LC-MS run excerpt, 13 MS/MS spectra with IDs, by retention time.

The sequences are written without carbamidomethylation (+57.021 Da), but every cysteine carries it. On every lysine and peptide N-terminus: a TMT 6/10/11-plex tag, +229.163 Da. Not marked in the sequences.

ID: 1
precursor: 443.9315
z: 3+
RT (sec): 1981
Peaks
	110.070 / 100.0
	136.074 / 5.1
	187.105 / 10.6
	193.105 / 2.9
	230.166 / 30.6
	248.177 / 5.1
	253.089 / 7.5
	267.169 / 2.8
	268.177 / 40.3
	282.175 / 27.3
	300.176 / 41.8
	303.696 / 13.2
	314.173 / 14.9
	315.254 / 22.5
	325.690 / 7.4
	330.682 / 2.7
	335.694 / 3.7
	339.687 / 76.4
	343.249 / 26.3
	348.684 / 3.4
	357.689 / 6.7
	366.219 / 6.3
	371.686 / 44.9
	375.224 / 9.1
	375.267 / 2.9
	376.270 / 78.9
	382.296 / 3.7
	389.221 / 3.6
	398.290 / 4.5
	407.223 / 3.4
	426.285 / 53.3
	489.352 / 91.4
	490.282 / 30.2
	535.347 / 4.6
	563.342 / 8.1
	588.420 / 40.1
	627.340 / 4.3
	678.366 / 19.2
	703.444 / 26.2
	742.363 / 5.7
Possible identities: {"IM(+15.99)HDVIK": "99%"}
Calculated mass: 1328.7892 Da | Backbone bonds with an ion: 6 of 6 | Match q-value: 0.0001 | Precursor neutral mass: 1328.773 Da
Peaks accounted for:
110.070 imm(H)
230.166 cleaved tag
253.089 internal-HD
314.173 b3 2+
315.254 a1
343.249 b1
371.686 b4 2+
376.270 y1
426.285 b2-CH4SO
489.352 y2
490.282 b2
563.342 b3-CH4SO
588.420 y3
627.340 b3
678.366 b4-CH4SO
703.444 y4
742.363 b4

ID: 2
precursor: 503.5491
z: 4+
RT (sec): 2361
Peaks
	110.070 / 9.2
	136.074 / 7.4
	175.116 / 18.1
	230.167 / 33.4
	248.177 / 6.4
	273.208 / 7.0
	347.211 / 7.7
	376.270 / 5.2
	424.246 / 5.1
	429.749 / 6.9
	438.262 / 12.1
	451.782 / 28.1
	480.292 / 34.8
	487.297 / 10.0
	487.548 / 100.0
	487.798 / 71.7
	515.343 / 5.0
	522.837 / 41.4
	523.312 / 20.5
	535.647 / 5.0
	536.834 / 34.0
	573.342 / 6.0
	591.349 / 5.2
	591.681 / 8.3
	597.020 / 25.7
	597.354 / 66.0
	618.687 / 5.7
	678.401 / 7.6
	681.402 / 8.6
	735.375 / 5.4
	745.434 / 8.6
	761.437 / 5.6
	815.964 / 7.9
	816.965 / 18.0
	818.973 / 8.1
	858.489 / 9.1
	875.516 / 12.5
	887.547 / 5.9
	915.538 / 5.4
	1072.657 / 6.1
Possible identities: {"LKSDGIPM(+15.99)YKR": "90%"}
Calculated mass: 2010.1905 Da | Backbone bonds with an ion: 4 of 10 | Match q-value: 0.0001 | Precursor neutral mass: 2010.167 Da
Peaks accounted for:
136.074 imm(Y)
175.116 y1
230.167 cleaved tag
451.782 b4 2+
480.292 b5 2+
487.548 precursor-CH4SO 4+
487.798 precursor-CH4SO 4+ M+1
515.343 y2-NH3
536.834 b6 2+
678.401 y3-NH3
875.516 y5-CH4SO
1072.657 b6

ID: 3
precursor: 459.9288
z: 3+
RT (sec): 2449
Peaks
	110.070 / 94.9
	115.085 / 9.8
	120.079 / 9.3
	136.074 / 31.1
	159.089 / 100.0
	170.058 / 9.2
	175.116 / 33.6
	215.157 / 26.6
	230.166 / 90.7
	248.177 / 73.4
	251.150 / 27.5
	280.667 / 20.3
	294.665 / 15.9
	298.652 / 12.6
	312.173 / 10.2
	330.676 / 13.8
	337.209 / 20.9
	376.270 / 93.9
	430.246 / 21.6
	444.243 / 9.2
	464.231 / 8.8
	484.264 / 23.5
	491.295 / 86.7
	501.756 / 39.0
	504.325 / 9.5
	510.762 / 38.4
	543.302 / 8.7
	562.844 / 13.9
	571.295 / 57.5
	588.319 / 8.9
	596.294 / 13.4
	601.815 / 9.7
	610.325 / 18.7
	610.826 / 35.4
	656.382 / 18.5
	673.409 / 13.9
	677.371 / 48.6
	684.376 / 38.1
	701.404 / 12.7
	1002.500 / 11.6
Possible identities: {"RDSLWDK": "99%"}
Calculated mass: 1376.7818 Da | Backbone bonds with an ion: 5 of 6 | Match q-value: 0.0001 | Precursor neutral mass: 1376.765 Da
Peaks accounted for:
159.089 imm(W)
230.166 cleaved tag
251.150 b2 2+
294.665 b3 2+
330.676 y3-NH3 2+
376.270 y1
444.243 b5 2+
484.264 b2-NH3
491.295 y2
501.756 b6 2+
571.295 b3-NH3
588.319 b3
673.409 a4
677.371 y3
684.376 b4-NH3
701.404 b4
1002.500 b6

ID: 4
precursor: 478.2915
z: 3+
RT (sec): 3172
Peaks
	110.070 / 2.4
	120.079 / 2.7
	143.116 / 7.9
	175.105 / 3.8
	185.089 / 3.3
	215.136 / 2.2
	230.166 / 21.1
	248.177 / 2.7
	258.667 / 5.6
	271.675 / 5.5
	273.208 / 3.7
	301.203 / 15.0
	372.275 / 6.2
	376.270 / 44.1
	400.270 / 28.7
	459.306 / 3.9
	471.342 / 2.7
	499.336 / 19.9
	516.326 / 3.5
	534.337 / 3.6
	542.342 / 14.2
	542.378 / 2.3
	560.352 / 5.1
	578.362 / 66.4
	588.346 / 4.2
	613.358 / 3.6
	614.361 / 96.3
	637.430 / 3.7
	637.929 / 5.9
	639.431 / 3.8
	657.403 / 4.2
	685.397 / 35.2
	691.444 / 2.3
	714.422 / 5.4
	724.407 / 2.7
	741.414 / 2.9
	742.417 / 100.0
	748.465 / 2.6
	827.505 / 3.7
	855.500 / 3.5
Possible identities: {"AVVDAGITTK": "99%"}
Calculated mass: 1431.8703 Da | Backbone bonds with an ion: 8 of 9 | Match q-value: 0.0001 | Precursor neutral mass: 1431.853 Da
Peaks accounted for:
215.136 internal-IT
230.166 cleaved tag
273.208 a1
301.203 b1
372.275 a2
376.270 y1
400.270 b2
459.306 y2-H2O
471.342 a3
499.336 b3
560.352 y3-H2O
578.362 y3
614.361 b4
657.403 a5
685.397 b5
691.444 y4
714.422 a6
724.407 b6-H2O
742.417 b6
748.465 y5
827.505 a7
855.500 b7

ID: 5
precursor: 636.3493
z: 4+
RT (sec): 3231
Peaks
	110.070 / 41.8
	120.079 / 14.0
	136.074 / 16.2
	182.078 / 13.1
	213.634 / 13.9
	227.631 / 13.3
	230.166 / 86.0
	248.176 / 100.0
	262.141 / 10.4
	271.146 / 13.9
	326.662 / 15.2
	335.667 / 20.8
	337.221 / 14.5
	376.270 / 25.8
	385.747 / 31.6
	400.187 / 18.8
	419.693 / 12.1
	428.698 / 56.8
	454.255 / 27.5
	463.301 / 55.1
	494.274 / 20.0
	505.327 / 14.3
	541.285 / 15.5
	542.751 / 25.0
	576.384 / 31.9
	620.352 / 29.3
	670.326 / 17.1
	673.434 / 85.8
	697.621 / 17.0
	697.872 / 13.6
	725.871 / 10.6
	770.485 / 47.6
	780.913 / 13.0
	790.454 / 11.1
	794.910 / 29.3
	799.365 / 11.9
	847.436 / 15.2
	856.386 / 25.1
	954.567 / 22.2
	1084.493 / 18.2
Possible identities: {"SHSEEGLDFKPSPPLSK": "99%"}
Calculated mass: 2541.4047 Da | Backbone bonds with an ion: 12 of 16 | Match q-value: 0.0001 | Precursor neutral mass: 2541.368 Da
Peaks accounted for:
110.070 imm(H)
120.079 imm(F)
227.631 b2 2+
230.166 cleaved tag
262.141 b3-H2O 2+
271.146 b3 2+
326.662 b4-H2O 2+
335.667 b4 2+
337.221 y4 2+
376.270 y1
385.747 y5 2+
400.187 b5 2+
419.693 b6-H2O 2+
428.698 b6 2+
454.255 b2
463.301 y2
505.327 internal-FK
541.285 b3
542.751 b8 2+
576.384 y3
620.352 internal-DFK
670.326 b4
673.434 y4
770.485 y5
794.910 b10 2+
799.365 b5
856.386 b6
954.567 y7
1084.493 b8

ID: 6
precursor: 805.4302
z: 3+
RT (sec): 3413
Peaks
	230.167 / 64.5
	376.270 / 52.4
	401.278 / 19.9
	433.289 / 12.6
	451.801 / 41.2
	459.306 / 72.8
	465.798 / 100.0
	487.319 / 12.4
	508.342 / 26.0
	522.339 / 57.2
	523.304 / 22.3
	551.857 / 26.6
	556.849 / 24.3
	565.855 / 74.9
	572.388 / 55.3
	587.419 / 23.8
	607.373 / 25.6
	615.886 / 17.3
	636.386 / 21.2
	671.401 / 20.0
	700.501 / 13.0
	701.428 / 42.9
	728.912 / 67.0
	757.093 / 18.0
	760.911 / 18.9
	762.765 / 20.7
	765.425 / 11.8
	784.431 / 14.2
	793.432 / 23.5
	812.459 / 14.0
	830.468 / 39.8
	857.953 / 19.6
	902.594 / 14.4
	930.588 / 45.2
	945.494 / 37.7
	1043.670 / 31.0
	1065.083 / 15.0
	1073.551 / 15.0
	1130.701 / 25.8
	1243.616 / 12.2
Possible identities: {"KLTELSM(+15.99)QDEELM(+15.99)K": "99%"}
Calculated mass: 2413.3053 Da | Backbone bonds with an ion: 11 of 13 | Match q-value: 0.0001 | Precursor neutral mass: 2413.269 Da
Peaks accounted for:
230.167 cleaved tag
376.270 y1
401.278 b3 2+
459.306 y2-CH4SO
465.798 b4 2+
522.339 b5 2+
523.304 y2
556.849 b6-H2O 2+
565.855 b6 2+
572.388 y3-CH4SO
587.419 b1
636.386 y3
700.501 b2
701.428 y4-CH4SO
760.911 b9 2+
765.425 y4
830.468 y5-CH4SO
902.594 a4
930.588 b4
945.494 y6-CH4SO
1043.670 b5
1073.551 y7-CH4SO
1130.701 b6

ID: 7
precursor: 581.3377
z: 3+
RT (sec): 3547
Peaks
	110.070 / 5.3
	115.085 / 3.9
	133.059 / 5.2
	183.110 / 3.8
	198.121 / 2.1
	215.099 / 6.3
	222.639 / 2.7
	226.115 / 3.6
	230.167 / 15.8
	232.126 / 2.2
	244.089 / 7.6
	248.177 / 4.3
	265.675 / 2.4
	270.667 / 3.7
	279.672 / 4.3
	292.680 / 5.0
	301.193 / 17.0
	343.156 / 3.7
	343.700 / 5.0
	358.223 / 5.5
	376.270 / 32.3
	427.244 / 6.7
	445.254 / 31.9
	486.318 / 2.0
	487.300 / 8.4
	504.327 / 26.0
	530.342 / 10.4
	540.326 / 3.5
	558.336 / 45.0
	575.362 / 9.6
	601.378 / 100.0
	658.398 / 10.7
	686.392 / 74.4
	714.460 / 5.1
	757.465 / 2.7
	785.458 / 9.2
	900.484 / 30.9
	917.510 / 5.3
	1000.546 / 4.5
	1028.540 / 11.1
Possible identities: {"GASLQVDQLPQK": "99%"}
Calculated mass: 1741.0140 Da | Backbone bonds with an ion: 10 of 11 | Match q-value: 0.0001 | Precursor neutral mass: 1740.991 Da
Peaks accounted for:
198.121 internal-PQ-CO
215.099 internal-VD
226.115 internal-PQ
230.167 cleaved tag
244.089 internal-DQ
292.680 y3-NH3 2+
301.193 y3 2+
343.156 internal-QVD
358.223 b2
376.270 y1
427.244 b3-H2O
445.254 b3
486.318 y2-H2O
487.300 y2-NH3
504.327 y2
530.342 a4
540.326 b4-H2O
558.336 b4
601.378 y3
658.398 a5
686.392 b5
714.460 y4
757.465 a6
785.458 b6
900.484 b7
1000.546 a8
1028.540 b8

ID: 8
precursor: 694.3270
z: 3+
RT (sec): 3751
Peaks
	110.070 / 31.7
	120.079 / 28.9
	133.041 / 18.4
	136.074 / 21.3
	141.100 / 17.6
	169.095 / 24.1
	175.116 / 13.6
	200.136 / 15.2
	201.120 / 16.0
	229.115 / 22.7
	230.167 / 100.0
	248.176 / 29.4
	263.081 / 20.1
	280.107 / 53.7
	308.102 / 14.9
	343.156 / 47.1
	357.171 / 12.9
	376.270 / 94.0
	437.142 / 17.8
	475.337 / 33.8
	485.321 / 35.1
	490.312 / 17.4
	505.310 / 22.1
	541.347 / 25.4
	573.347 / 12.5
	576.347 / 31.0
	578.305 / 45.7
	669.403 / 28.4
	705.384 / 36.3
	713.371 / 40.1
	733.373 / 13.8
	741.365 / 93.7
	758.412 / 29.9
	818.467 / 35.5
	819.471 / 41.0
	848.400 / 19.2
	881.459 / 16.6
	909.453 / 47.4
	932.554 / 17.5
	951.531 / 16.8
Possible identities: {"FSGGYPALM(+15.99)DCM(+15.99)NK": "90%"}
Calculated mass: 2079.9834 Da | Backbone bonds with an ion: 5 of 13 | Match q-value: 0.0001 | Precursor neutral mass: 2079.959 Da
Peaks accounted for:
120.079 imm(F)
133.041 imm(C(cam))
136.074 imm(Y)
230.167 cleaved tag
376.270 y1
490.312 y2
573.347 y3-CH4SO
578.305 b4
713.371 a5
733.373 y4-CH4SO
741.365 b5
848.400 y5-CH4SO
881.459 a7
909.453 b7

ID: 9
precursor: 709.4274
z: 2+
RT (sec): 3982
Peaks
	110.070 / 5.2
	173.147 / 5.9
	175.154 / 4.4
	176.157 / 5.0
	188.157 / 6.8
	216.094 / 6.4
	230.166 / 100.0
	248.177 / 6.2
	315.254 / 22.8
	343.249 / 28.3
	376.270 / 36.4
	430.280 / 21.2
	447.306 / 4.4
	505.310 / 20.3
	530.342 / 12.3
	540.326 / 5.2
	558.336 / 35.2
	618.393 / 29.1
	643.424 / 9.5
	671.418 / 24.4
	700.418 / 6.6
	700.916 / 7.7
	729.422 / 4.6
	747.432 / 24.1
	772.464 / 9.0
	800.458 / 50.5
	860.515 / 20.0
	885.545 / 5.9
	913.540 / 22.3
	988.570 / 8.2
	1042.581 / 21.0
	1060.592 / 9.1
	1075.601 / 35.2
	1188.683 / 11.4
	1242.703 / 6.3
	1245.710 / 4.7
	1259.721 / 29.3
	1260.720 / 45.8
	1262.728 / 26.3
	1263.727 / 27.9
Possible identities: {"LSQLELEK": "99%"}
Calculated mass: 1416.8594 Da | Backbone bonds with an ion: 7 of 7 | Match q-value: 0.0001 | Precursor neutral mass: 1416.840 Da
Peaks accounted for:
216.094 internal-SQ
230.166 cleaved tag
315.254 a1
343.249 b1
376.270 y1
430.280 b2
505.310 y2
530.342 a3
540.326 b3-H2O
558.336 b3
618.393 y3
643.424 a4
671.418 b4
700.418 precursor-H2O 2+
700.916 precursor-NH3 2+
729.422 y4-H2O
747.432 y4
772.464 a5
800.458 b5
860.515 y5
885.545 a6
913.540 b6
988.570 y6
1042.581 b7
1075.601 y7

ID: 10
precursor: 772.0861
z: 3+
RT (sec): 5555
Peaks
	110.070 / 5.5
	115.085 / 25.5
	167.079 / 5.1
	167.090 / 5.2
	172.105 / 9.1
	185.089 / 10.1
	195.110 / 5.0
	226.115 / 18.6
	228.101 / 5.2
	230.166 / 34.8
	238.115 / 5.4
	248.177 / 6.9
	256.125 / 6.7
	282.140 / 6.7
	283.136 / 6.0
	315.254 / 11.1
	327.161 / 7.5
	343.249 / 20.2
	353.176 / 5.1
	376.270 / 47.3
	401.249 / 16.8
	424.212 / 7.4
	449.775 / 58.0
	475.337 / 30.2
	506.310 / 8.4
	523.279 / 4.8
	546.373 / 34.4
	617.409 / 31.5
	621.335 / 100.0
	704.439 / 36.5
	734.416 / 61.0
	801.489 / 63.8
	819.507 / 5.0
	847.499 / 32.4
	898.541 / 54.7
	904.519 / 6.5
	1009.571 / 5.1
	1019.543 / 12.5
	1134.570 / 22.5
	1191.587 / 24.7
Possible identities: {"IYDILGDDGPQPPSAAVK": "99%"}
Calculated mass: 2313.2622 Da | Backbone bonds with an ion: 16 of 17 | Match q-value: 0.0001 | Precursor neutral mass: 2313.236 Da
Peaks accounted for:
167.079 internal-PS-H2O
185.089 internal-PS
195.110 internal-PP
226.115 internal-PQ
230.166 cleaved tag
238.115 internal-PSA-H2O
256.125 internal-PSA
282.140 internal-PPS
283.136 internal-GPQ
315.254 a1
327.161 internal-PSAA
343.249 b1
353.176 internal-PPSA
376.270 y1
401.249 y6 2+
424.212 internal-PPSAA
449.775 y7 2+
475.337 y2
506.310 b2
523.279 internal-PPSAAV
546.373 y3
617.409 y4
621.335 b3
704.439 y5
734.416 b4
801.489 y6
819.507 a5
847.499 b5
898.541 y7
904.519 b6
1009.571 y8-NH3
1019.543 b7
1134.570 b8
1191.587 b9

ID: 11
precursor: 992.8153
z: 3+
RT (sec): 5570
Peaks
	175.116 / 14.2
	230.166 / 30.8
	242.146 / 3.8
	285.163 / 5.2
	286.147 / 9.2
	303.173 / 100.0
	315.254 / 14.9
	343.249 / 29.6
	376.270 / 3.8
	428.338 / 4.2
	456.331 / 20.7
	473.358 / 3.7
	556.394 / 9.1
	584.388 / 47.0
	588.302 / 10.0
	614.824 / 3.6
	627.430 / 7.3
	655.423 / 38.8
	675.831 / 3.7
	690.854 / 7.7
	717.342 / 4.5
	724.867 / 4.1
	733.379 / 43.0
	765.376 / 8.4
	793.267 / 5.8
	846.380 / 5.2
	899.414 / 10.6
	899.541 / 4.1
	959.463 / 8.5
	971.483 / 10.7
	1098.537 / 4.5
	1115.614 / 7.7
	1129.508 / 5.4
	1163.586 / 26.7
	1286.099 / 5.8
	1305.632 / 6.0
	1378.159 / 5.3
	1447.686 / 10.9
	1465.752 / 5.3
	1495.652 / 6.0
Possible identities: {"LLQAPFTDCGDGPM(+15.99)LRLEELGDQR": "99%"}
Calculated mass: 2975.4684 Da | Backbone bonds with an ion: 14 of 23 | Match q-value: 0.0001 | Precursor neutral mass: 2975.424 Da
Peaks accounted for:
175.116 y1
230.166 cleaved tag
242.146 internal-LQ
285.163 y2-H2O
286.147 y2-NH3
303.173 y2
315.254 a1
343.249 b1
428.338 a2
456.331 b2
556.394 a3
584.388 b3
588.302 y5
614.824 y10 2+
627.430 a4
655.423 b4
717.342 y6
733.379 y13-CH4SO 2+
765.376 y13 2+
846.380 y7
899.541 b6
959.463 y8
971.483 precursor-CH4SO 3+
1098.537 y9-NH3
1115.614 b8
1447.686 b11
1465.752 y13-CH4SO

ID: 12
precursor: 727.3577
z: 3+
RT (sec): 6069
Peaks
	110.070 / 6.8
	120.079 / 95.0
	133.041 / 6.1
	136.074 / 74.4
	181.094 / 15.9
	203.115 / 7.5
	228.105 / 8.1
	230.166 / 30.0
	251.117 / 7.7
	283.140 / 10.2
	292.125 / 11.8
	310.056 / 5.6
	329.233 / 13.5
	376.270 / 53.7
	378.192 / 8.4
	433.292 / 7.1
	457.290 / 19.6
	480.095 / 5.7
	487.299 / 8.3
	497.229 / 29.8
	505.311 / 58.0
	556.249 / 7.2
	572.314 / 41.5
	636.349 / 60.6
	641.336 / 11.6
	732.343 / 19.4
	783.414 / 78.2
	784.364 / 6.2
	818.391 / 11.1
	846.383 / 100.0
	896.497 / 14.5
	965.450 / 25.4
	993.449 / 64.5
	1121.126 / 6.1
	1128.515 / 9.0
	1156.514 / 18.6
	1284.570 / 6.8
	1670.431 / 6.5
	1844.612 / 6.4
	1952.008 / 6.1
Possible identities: {"VQDCNFYQIFMEK": "99%"}
Calculated mass: 2179.0848 Da | Backbone bonds with an ion: 12 of 12 | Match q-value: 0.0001 | Precursor neutral mass: 2179.051 Da
Peaks accounted for:
120.079 imm(F)
133.041 imm(C(cam))
136.074 imm(Y)
230.166 cleaved tag
292.125 internal-YQ
329.233 b1
376.270 y1
457.290 b2
487.299 y2-H2O
505.311 y2
572.314 b3
636.349 y3
732.343 b4
783.414 y4
818.391 a5
846.383 b5
896.497 y5
965.450 a6
993.449 b6
1128.515 a7
1156.514 b7
1284.570 b8

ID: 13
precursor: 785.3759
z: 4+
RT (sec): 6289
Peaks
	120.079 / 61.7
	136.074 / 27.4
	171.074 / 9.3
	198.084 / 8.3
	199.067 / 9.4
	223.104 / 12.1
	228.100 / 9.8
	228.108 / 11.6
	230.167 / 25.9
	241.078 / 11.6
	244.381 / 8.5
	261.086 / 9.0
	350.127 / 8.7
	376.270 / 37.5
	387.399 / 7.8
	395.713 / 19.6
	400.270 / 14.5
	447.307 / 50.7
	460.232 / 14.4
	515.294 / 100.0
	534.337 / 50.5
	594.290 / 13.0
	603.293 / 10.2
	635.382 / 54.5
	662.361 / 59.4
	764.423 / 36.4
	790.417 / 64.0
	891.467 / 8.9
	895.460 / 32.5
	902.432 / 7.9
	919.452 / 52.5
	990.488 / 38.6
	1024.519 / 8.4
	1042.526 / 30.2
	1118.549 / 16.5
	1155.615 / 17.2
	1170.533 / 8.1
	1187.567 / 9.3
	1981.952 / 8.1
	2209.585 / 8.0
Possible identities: {"AVDFQEAQSYADDNSLLFMETSAK": "99%"}
Calculated mass: 3137.5269 Da | Backbone bonds with an ion: 15 of 23 | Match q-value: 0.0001 | Precursor neutral mass: 3137.474 Da
Peaks accounted for:
120.079 imm(F)
136.074 imm(Y)
230.167 cleaved tag
261.086 internal-ME
350.127 internal-YAD
376.270 y1
400.270 b2
447.307 y2
515.294 b3
534.337 y3
635.382 y4
662.361 b4
764.423 y5
790.417 b5
891.467 a6
895.460 y6
902.432 b6-NH3
919.452 b6
990.488 b7
1024.519 y7-H2O
1042.526 y7
1118.549 b8
1155.615 y8
1187.567 b9-H2O

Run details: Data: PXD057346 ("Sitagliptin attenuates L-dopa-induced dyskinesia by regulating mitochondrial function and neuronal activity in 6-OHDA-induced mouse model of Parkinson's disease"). The sample originates from Mus musculus. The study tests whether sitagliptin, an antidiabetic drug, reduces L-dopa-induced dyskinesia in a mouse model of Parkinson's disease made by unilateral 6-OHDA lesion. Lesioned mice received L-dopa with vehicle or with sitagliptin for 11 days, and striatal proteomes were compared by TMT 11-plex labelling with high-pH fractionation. Conditions of this sample: run type: fraction series; material: striatum; mixed conditions: vehicle + L-dopa and sitagliptin + L-dopa; fraction: fraction 01. Digestion: trypsin. These are HCD spectra acquired on Orbitrap Exploris 240.